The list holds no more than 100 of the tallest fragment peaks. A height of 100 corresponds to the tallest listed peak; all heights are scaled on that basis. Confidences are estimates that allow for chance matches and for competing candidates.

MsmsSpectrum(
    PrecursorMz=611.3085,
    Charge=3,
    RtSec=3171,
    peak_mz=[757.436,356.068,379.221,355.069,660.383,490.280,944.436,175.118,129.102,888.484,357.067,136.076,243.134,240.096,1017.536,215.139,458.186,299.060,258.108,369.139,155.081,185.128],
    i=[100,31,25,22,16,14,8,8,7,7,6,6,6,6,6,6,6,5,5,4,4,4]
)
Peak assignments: y1 +R 175.118, y4 +MAL 490.280, y6 +GL 660.383, y7 +P 757.436, y7(2+) 379.221, y8 +M 888.484, b2 +EL 243.134, b8 944.436, a2 215.139, int PG 155.081, int LA 185.128, int EQ-H2O 240.096, int EQ 258.108, int AEQE 458.186
Leading candidate: ELMLAEQEMPGLMALR [good]
Modifications: none
From protein: Adenosylhomocysteinase (NEZAVI_LOCUS6829, A0A9P0H7J4)
Position in protein: 21-36
Precursor neutral mass: 1830.904 Da
Order taken from the database: E1-L2, M3-E8, G11-L12, M13-L15

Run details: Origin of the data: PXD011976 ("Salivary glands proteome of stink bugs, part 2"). This one is from Nezara viridula. Sample details: material: salivary glands; sex and stage: mature female; extract: soluble protein extract, trypsin digest. The peptides come from proteins digested with trypsin. MS used: Q Exactive Plus.